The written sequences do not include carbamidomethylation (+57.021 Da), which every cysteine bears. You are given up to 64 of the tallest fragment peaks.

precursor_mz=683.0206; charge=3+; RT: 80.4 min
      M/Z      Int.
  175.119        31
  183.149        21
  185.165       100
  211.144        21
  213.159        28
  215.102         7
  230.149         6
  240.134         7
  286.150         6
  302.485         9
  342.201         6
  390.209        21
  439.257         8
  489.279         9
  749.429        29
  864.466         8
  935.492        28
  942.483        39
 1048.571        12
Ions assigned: 175.119 y1, 390.209 y3, 489.279 y4, 749.429 y6, 935.492 y8, 1048.571 y9, 213.159 b2, 286.150 y2-NH3, 185.165 a2, 215.102 int. VD
Candidate peptides:
- IVDEGDGGQKLADFLVSQR [90%]
Modified residues: none | Elemental formula: C88H143N25O31 | Mass error: +0.9 ppm | Precursor neutral mass: 2046.040 Da | Order not shown by the fragments: I1-V2, D3-K10, A12-D13, F14-L15, S17-Q18

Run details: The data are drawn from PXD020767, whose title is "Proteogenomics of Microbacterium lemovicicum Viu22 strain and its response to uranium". The sample comes from Microbacterium sp. LEw-1055. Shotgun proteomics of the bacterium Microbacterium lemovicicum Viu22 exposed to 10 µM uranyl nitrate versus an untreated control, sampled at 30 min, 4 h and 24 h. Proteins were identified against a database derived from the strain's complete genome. Recorded for this sample: strain: Viu22. Enzyme used for proteolysis: trypsin. These spectra were measured on Q Exactive HF.